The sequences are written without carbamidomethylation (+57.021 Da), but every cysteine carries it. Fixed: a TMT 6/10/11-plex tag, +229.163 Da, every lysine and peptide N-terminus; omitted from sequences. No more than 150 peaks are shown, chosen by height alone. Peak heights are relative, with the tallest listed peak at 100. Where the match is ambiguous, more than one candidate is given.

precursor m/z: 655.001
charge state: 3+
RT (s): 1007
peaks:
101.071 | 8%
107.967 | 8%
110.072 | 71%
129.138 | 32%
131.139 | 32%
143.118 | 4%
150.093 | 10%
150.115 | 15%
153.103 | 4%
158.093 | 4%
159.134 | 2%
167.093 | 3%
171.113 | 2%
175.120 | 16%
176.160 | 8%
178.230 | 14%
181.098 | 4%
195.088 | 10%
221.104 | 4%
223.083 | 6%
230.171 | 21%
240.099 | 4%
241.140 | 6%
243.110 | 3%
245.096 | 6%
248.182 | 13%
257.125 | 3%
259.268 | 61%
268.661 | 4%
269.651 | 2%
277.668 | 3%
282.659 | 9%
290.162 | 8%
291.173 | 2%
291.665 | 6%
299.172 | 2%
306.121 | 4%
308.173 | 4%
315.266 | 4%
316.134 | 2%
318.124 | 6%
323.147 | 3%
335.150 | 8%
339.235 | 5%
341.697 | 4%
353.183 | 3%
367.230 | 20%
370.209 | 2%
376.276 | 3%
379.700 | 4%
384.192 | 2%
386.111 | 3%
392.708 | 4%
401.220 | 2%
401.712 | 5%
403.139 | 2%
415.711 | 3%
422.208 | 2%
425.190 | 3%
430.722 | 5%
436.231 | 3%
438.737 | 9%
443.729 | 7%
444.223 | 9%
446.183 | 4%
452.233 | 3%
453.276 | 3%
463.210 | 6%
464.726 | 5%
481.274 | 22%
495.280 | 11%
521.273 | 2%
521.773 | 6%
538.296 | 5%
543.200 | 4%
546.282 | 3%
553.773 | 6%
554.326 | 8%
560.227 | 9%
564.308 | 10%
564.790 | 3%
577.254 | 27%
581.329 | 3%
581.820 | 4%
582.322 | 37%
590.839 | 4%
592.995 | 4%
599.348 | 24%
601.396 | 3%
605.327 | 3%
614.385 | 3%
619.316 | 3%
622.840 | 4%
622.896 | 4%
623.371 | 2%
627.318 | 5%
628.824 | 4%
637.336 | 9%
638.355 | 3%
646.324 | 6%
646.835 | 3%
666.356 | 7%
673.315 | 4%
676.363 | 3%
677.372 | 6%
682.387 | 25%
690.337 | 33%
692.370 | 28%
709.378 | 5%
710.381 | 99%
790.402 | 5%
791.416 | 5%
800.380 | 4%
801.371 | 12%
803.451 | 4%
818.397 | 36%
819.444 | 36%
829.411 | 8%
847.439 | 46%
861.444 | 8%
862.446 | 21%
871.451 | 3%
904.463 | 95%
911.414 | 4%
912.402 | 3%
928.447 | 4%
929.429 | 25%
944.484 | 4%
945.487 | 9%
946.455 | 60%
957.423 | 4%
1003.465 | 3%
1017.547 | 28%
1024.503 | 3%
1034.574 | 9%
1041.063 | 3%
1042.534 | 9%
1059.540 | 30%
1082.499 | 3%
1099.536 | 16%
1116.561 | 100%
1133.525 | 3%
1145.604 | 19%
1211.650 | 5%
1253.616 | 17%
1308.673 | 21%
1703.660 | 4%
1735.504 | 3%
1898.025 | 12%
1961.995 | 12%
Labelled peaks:
101.07 → Q immonium
110.07 → H immonium
129.14 → tag reporter
131.14 → tag reporter
143.12 → internal-GL-CO
158.09 → y1-NH3
167.09 → internal-HG-CO
171.11 → internal-GL
175.12 → y1
195.09 → internal-HG
230.17 → tag ion
241.14 → b2 2+
243.11 → internal-NQ
257.13 → internal-QQ
282.66 → b3-H2O 2+
291.67 → b3 2+
299.17 → internal-GLQ
308.17 → internal-HGL
318.12 → y2-NH3
323.15 → internal-QHG
335.15 → y2
339.24 → a1
367.23 → b1
370.21 → internal-LQQ
403.14 → internal-NQC
415.71 → b5-NH3 2+
436.23 → internal-QHGL
443.73 → b6-H2O 2+
444.22 → b6-NH3 2+
446.18 → y3-NH3
453.28 → a2
463.21 → y3
481.27 → b2
554.33 → a3
560.23 → y4-NH3
564.31 → b3-H2O
564.79 → b8-NH3 2+
577.25 → y4
582.32 → b3
627.32 → y10 2+
628.82 → b9-NH3 2+
637.34 → b9 2+
673.32 → y5-NH3
682.39 → a4
690.34 → y5
692.37 → b4-H2O
710.38 → b4
801.37 → y6-NH3
818.40 → y6
819.44 → a5
847.44 → b5
904.46 → b6
929.43 → y7-NH3
946.46 → y7
1017.55 → b7
1059.54 → y8
1099.54 → y9-NH3
1116.56 → y9
1145.60 → b8
1253.62 → y10
Ranked matches:
* HNTQHGLQQLNQCR (secure)
Mods: only the fixed ones; Theoretical neutral mass: 1961.9805 Da; Intensity explained: 68%; Cleavages seen: 13 of 13; Protein match: Uncharacterized protein YxeD (yxeD, P54943); Precursor neutral mass: 1961.981 Da

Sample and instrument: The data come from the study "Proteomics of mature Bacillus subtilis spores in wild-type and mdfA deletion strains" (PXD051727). The sample originates from Bacillus subtilis PY79. Recorded for this sample: strain: PY79; material: mature spores; extract: high pH reversed-phase peptide fraction; fraction: 4. The protease used was trypsin. Acquisition was done on Orbitrap Fusion.